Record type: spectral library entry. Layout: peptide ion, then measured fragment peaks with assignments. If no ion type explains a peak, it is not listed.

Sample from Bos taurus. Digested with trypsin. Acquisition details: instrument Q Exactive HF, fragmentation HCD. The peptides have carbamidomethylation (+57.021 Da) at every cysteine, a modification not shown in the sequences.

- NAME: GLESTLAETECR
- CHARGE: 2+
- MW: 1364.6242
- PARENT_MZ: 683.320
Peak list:
143.1181 | 497 [a2+]
158.0914 | 118 [y1-NH3+]
171.1129 | 511 [b2+]
175.1186 | 463 [y1+]
335.1461 | 139 [y2+]
694.2793 | 423 [y5+]
765.3157 | 1000 [y6+]
878.4009 | 633 [y7+]
979.4595 | 426 [y8+]
1066.4792 | 568 [y9+]
1195.5088 | 178 [y10+]
Estimated probability: 99%